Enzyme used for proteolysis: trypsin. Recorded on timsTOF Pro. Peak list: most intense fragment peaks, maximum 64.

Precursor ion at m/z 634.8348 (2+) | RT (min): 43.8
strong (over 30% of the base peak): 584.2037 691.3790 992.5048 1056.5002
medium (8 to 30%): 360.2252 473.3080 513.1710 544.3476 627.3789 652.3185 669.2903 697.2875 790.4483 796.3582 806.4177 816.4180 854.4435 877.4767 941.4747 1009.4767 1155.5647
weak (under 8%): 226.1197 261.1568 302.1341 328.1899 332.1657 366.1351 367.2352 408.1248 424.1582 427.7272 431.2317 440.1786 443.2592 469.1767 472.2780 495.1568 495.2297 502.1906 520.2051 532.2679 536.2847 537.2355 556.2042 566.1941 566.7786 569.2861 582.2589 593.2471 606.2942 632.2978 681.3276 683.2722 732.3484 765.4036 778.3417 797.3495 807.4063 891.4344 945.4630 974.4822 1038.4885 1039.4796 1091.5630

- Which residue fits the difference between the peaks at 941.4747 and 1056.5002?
  A residue mass of 115.0269, that of aspartate (D), matches the observed gap of 115.0255.

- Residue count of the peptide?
  The peptide has 11 residues.

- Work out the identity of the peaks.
  261.1568 y2, 360.2252 y3, 473.3080 y4, 544.3476 y5, 691.3790 y6, 854.4435 y7, 427.7272 y7^2, 941.4747 y8, 1056.5002 y9, 1155.5647 y10, 328.1899 b3, 796.3582 b7, 627.3789 y6-CH4SO, 790.4483 y7-CH4SO, 877.4767 y8-CH4SO, 992.5048 y9-CH4SO, 1038.4885 y9-H2O, 1039.4796 y9-NH3, 569.2861 y10-H2O^2, 778.3417 b7-H2O, 891.4344 b8-H2O, 302.1341 internal-VDS, 332.1657 internal-M(+15.99)AI, 431.2317 internal-M(+15.99)AIV, 469.1767 internal-SYM(+15.99)A, 495.2297 internal-YM(+15.99)AI

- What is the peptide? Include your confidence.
  LVDSYM(+15.99)AIVNK
Confidence: 0.99